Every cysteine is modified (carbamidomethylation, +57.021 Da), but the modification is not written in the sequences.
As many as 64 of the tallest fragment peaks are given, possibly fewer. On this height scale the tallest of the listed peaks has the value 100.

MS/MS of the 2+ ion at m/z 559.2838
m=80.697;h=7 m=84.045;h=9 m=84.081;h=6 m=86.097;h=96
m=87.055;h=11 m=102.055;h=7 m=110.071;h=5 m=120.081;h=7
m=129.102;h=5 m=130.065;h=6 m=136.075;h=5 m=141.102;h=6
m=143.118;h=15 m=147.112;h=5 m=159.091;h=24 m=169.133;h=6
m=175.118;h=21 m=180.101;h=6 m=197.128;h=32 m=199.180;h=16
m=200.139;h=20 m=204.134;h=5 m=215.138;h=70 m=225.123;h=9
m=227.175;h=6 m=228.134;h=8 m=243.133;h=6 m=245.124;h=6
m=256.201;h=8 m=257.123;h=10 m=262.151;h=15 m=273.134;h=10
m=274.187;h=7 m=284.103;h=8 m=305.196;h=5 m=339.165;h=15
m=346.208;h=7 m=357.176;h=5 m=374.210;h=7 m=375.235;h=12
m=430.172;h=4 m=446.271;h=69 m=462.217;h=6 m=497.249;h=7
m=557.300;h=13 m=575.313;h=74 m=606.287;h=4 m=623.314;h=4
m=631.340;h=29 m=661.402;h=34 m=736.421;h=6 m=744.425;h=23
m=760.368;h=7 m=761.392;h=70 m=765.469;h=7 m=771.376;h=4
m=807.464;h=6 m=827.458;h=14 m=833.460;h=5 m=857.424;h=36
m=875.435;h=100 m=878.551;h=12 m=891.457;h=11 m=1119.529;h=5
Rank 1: EINWEAISR (prob. 99%)
Modified residues: none
Calculated monoisotopic mass: 1116.5564 Da
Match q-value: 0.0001
Protein match: Anion exchange protein (G4VMR3)
Ions assigned: 875.435 = y7 | 86.097 = immonium L/I | 575.313 = y5 | 761.392 = y6 | 215.138 = a2 | 446.271 = y4 | 857.424 = y7-H2O | 159.091 = immonium W | 175.118 = y1 | 200.139 = int(IN-CO) | 262.151 = y2 | 339.165 = b3-H2O | 557.300 = y5-H2O | 375.235 = y3 | 87.055 = immonium N | 84.045 = immonium E-H2O | 225.123 = b2-H2O | 228.134 = int(IN) | 102.055 = a1 | 243.133 = b2 | 245.124 = y2-NH3 | 357.176 = b3 | 430.172 = int(NWE)
Further peaks fit a co-eluting peptide: ILM(ox)IGLDAAGK (2+, m/z 559.32): 147.112 = y1 | 204.134 = y2 | 227.175 = b2 | 346.208 = y4 | 374.210 = b3 | 631.340 = y7 | 744.425 = y8 | 891.457 = y9

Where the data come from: Derived from Schistosoma mansoni. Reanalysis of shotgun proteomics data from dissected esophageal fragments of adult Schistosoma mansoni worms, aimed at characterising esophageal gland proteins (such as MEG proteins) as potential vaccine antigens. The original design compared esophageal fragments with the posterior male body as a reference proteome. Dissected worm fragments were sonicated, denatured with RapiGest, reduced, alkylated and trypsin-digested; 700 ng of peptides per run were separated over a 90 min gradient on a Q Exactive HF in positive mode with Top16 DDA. The sample: material: esophageal fragment of adult worm; time: adult, 45 days after mouse infection. Enzyme used for proteolysis: trypsin. These spectra were measured on Q Exactive HF.